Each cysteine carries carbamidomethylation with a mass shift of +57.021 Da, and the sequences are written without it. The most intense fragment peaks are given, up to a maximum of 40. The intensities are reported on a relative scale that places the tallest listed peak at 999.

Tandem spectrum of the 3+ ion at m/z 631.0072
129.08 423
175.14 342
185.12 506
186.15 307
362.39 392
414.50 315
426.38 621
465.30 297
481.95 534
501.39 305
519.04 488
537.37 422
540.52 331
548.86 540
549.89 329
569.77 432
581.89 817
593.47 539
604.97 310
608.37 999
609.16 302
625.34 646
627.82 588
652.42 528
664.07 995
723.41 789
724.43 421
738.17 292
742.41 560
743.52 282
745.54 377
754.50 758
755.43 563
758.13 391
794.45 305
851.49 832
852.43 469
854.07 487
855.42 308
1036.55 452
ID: IAAKGAETLGQGAADYAKR
Est. probability: 99%
Mods: none; Calculated mass: 1889.9959 Da; Precursor error: +2.0 ppm; Backbone bonds with an ion: 11 of 18; Measured neutral mass: 1890.000 Da; Order not shown by the fragments: A3-K4, G5-T8, G10-Q11, Y16-K18
Ions assigned:
129.08 423 unknown
175.14 342 y1
185.12 506 b2
186.15 307 unknown
362.39 392 y6 2+
414.50 315 unknown
426.38 621 y8 2+
465.30 297 unknown
481.95 534 unknown
501.39 305 unknown
519.04 488 y10 2+
537.37 422 y4
540.52 331 unknown
548.86 540 unknown
549.89 329 unknown
569.77 432 y17 3+
581.89 817 unknown
593.47 539 y18 3+
604.97 310 unknown
608.37 999 unknown
609.16 302 unknown
625.34 646 prec-H2O 3+
627.82 588 unknown
652.42 528 y5
664.07 995 unknown
723.41 789 y6
724.43 421 y6 13C
738.17 292 unknown
742.41 560 b8
743.52 282 b8 13C
745.54 377 unknown
754.50 758 y15 2+
755.43 563 unknown
758.13 391 unknown
794.45 305 y7
851.49 832 y8
852.43 469 y8 13C
854.07 487 y17 2+
855.42 308 unknown
1036.55 452 y10

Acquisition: Species listed for the study: Rhizobium sp. Leaf68 and Sphingomonas sp. Leaf257. The enzyme used for digestion was trypsin. These are HCD spectra acquired on Orbitrap Fusion. The fragment scans are low resolution (about ±0.5 m/z).